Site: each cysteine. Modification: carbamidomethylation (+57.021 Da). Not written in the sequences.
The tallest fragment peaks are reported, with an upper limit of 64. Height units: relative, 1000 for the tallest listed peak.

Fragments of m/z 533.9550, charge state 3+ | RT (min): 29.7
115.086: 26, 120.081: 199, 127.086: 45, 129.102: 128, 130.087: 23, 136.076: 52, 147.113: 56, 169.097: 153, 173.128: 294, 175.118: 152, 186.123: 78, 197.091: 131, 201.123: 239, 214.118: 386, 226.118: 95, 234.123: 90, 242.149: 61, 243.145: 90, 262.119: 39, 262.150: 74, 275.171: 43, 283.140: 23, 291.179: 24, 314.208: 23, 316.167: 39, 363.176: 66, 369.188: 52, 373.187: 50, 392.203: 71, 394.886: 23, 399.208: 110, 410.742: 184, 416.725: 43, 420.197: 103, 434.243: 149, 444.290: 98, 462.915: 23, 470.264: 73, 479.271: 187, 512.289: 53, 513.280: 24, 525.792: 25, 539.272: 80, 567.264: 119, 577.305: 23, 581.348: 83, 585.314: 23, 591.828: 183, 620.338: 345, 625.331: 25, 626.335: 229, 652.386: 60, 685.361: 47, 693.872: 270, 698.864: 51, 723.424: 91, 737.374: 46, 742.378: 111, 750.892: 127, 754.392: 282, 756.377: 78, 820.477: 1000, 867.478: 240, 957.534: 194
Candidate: VNFGPQHPAAHGVLR 99%
Mods: none
Formula: C72H110N24O18
Intensity explained: 60%
Organism: Nasonia vitripennis
Residues the ladder does not order: P5-Q6, G12-L14
Annotation: y8 (820.477); b2 (214.118); y12^2 (620.338); y13^2 (693.872); immonium F (120.081); y9 (957.534); y9^2 (479.271); y8^2 (410.742); y11^2 (591.828); int(PA) (169.097); y1 (175.118); b2-NH3 (197.091); y14^2 (750.892); y14-NH3^2 (742.378); int(GPQH) (420.197); y4 (444.290); int(PQ) (226.118); y7 (723.424); int(NF-CO) (234.123); y5 (581.348); a2 (186.123); int(PQH) (363.176); y6 (652.386); y13-NH3^2 (685.361); int(NF) (262.119); y5^2 (291.179); int(GPQ) (283.140); y13^3 (462.915)

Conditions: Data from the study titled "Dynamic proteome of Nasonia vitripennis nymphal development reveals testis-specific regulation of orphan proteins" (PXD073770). Sample from Nasonia vitripennis. The proteins were cleaved with trypsin. Tandem mass spectra were obtained on Q Exactive HF.